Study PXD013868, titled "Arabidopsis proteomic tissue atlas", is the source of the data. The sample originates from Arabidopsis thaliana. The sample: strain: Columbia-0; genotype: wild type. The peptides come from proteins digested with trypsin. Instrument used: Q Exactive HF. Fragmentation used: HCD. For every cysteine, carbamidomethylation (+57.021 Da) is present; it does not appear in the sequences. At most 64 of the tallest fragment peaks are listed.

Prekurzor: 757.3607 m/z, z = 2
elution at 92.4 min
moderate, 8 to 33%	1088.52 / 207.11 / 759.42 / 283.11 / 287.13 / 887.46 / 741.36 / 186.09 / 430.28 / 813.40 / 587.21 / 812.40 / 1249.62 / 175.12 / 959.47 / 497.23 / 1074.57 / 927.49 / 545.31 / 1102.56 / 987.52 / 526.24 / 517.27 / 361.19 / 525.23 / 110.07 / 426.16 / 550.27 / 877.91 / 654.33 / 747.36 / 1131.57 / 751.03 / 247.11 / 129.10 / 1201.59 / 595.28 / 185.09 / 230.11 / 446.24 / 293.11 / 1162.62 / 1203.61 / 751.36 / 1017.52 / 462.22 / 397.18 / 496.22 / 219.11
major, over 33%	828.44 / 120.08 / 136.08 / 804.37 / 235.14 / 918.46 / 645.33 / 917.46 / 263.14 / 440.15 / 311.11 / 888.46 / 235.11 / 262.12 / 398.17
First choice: M[+15.9949]YEFVPWN[+0.9840]GVVR
Match probability: 0.98
Competing matches: none
Mods: oxidation on M1 and deamidation on N8
Chemical formula: C71H100N16O19S
Calculated mass: 1512.7071 Da
Matched intensity: 32%
Explained peaks: y7 (828.44) | Imm-F (120.08) | Imm-Y (136.08) | b3 (440.15) | b2 (311.11) | a2 (283.11) | y4 (430.28) | b4 (587.21) | y1 (175.12) | y9 (1074.57) | y8 (927.49) | y5 (545.31) | b2-CH4SO (247.11) | y10 (1203.61)